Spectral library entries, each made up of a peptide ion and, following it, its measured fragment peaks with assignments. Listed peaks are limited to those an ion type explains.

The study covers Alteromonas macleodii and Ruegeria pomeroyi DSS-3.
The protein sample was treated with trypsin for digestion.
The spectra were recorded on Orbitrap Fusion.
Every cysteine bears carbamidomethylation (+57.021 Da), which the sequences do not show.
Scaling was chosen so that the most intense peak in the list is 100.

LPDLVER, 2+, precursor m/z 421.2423
158.092 4 y1-NH3
175.119 27 y1
183.149 10 a2
185.092 14 PD-CO internal
185.164 3 LV-CO internal
201.123 9 DL-CO internal
211.144 6 b2
213.087 34 PD internal
213.159 2 LV internal
229.118 5 DL internal
287.134 6 y2-NH3
304.161 11 y2
326.170 15 b3
328.185 2 DLV internal
355.694 5 y6-H2O++
364.700 91 y6++
386.203 3 y3-NH3
403.229 26 y3
425.240 3 PDLV internal
499.291 2 y4-NH3
516.314 67 y4
613.331 3 y5-H2O
614.316 3 y5-NH3
631.340 100 y5
711.369 3 y6-NH3
728.392 55 y6
Probability: 99%

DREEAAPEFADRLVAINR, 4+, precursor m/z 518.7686
175.119 19 y1
199.107 27 PE-CO internal
227.102 25 PE internal
255.108 12 b2-NH3
272.135 12 b2
289.161 4 y2
374.172 3 PEF internal
384.150 3 b3-NH3
401.175 5 b3
402.244 5 y3
415.193 3 REE internal
421.271 27 y7++
467.592 32 y12+++
473.282 17 y4
478.785 6 y8++
502.224 9 a4
513.192 3 b4-NH3
514.303 28 y9++
530.219 43 b4
572.351 8 y5
573.263 14 a5
579.326 6 y10-NH3++
584.233 4 b5-NH3
587.837 100 y10++
601.255 74 b5
643.353 20 y11-H2O++
644.294 43 a6
652.358 60 y11++
672.293 82 b6
685.437 9 y6
692.372 5 y12-NH3++
700.884 74 y12++
898.390 7 b8
939.536 4 y8-NH3
1010.576 4 y9-NH3
Probability: 99%